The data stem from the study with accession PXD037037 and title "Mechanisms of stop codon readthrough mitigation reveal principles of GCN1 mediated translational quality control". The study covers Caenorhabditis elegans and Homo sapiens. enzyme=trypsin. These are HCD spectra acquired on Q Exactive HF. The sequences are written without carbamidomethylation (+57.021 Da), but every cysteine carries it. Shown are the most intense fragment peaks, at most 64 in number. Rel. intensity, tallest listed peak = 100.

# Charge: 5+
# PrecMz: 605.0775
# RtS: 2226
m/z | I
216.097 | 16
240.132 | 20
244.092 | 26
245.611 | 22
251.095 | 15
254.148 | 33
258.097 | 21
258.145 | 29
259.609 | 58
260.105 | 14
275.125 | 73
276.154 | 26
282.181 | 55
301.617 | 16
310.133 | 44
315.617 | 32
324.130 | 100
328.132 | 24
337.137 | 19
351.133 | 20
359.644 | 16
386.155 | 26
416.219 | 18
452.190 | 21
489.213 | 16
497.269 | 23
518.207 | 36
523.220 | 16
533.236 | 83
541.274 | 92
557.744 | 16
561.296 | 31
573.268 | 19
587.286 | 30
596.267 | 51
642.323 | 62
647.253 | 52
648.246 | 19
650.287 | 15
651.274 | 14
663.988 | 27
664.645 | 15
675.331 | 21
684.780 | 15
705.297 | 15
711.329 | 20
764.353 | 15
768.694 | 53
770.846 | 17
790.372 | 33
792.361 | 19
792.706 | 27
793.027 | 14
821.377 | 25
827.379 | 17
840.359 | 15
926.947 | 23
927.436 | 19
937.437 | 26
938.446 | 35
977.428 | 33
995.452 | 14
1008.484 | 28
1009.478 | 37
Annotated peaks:
y2 +EK 276.15
y6 711.33
y7 +E 840.36
y8 +H 977.43
y8^2 489.21
y9^2 +H 557.74
y13^2 770.85
y16^2 +AQI 926.95
y17^3 +H 663.99
y21^3 768.69
y22^3 +A 792.36
b2 +HH 275.13
b4 +EN 518.21
b4^2 259.61
b5 +E 647.25
b5^2 324.13
b6^2 +A 359.64
b13^2 684.78
y2-H2O 258.15
y12-H2O^2 705.30
b3-H2O 386.16
b4-NH3^2 251.10
b5-NH3^2 315.62
b6-NH3^2 351.13
int EN-CO 216.10
int EN 244.09
int HENA 452.19
Interpretation: HHENEAGDAAHAQIIESPHHENASYEK
Match confidence: confident, 99%
PTMs: none | Precursor mass error: +3.8 ppm | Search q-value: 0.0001 | Protein's organism: Caenorhabditis elegans | Precursor neutral mass: 3020.351 Da